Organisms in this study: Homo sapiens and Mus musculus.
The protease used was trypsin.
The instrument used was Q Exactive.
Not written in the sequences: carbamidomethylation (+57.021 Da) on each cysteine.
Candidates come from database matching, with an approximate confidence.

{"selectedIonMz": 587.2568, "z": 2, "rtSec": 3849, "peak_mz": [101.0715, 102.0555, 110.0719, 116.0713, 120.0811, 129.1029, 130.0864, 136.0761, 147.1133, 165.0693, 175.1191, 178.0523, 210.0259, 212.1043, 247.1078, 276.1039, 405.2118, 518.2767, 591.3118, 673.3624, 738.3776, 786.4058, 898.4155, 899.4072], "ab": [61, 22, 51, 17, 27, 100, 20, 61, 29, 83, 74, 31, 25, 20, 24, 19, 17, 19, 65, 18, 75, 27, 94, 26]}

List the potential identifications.
M[Oxidation]QCFSVTER (prob. 99%)

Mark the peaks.
898.42 (y7) | 738.38 (y6) | 175.12 (y1) | 591.31 (y5) | 101.07 (immonium Q) | 120.08 (immonium F) | 102.06 (immonium E) | 212.10 (b2-CH4SO) | 276.10 (b2) | 405.21 (y3)

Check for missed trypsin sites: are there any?
No missed cleavages.

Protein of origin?
Growth arrest-specific protein 6 (GAS6, Q14393, Homo sapiens), residues 468 to 476 (shared; other genes: 1).